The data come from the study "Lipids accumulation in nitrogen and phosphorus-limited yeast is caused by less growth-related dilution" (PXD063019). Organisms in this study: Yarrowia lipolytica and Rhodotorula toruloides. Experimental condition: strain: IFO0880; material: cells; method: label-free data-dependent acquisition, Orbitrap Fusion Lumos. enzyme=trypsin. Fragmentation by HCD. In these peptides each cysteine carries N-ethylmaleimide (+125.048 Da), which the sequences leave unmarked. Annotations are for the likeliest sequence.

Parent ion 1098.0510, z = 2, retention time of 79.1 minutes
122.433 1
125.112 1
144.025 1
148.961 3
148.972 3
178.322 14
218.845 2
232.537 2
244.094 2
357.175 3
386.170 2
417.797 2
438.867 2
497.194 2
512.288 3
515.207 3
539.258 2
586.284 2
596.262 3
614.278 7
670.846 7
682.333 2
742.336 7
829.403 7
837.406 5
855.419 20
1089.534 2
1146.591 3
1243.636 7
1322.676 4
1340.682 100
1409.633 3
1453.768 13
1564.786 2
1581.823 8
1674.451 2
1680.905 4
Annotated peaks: GEG internal = 244.094, EVQ internal = 357.175, b5 = 386.170, b6-H2O = 497.194, PPGFL internal = 512.288, b6 = 515.207, a7 = 586.284, b7-H2O = 596.262, b7 = 614.278, y12 2+ = 670.846, b8 = 742.336, y7 = 829.403, b9-H2O = 837.406, b9 = 855.419, p-NH3 2+ = 1089.534, y10 = 1146.591, y11 = 1243.636, y12-H2O = 1322.676, y12 = 1340.682, y13 = 1453.768, y14-NH3 = 1564.786, y14 = 1581.823, y15 = 1680.905
Possible sequences:
* AGEGAEVQLPPGFLPAEEVER [0.90]
Modified residues: none; Intensity explained: 85%; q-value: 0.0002; Neutral mass: 2194.087 Da; Stretches of unproven order: A1-A5, G12-L14, P15-R21